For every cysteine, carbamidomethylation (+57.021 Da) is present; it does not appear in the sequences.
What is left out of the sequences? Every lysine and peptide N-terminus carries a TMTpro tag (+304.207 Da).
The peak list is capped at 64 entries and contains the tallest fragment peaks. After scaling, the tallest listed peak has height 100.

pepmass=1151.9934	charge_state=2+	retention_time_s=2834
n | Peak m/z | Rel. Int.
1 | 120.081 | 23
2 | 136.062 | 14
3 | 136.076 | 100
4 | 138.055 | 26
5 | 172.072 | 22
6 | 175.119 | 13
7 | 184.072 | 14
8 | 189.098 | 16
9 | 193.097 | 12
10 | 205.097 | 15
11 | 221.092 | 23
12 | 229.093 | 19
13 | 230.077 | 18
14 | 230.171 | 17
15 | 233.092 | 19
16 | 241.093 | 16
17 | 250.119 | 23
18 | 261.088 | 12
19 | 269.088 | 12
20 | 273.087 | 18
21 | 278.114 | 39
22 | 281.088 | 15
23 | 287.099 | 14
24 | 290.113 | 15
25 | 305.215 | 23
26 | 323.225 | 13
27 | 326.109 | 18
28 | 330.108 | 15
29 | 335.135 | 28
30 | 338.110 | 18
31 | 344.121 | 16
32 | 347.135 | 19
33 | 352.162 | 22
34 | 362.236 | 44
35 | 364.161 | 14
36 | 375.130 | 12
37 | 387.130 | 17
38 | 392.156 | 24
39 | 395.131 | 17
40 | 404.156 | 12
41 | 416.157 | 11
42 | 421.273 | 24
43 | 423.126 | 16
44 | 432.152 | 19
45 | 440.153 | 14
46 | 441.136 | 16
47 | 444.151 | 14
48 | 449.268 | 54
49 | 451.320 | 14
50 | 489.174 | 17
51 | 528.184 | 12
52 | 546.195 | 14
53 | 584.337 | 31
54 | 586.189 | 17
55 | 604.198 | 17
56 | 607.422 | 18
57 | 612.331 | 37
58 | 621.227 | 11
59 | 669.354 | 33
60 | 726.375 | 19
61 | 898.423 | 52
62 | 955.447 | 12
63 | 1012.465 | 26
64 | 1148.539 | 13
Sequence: GSYGGGDGGYNGFGGDGGNYGGG
Assignment confidence: favoured
Measured neutral mass: 2301.972 Da
Peak labels: 136.076 is Y immonium, 449.268 is b(2), 898.423 is b(7), 362.236 is b(1), 278.114 is YGG internal, 612.331 is b(3), 669.354 is b(4), 584.337 is a(3), 335.135 is y(4)-H2O, 1012.465 is b(9), 392.156 is GGYN internal, 421.273 is a(2), 120.081 is F immonium, 305.215 is cleaved tag, 172.072 is y(3)-H2O, 726.375 is b(5), 229.093 is GGN internal, 230.077 is GGD internal, 344.121 is DGGN internal, 287.099 is GGGD internal, 955.447 is b(8)

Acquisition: The material is from Mus musculus. Conditions of this sample: run type: fraction series; material: leukemia cells from xenograft; health: CRLF2-rearranged Ph-like B-cell acute lymphoblastic leukemia; treatment: ruxolitinib in vivo; extract: TiO2 phosphopeptide enrichment; mixed channels: ruxolitinib 0, 3, 7, 28, 56 days in two xenograft models; fraction: 16. Proteins were proteolysed with trypsin. The instrument in this experiment was Q Exactive HF; ions were fragmented by HCD.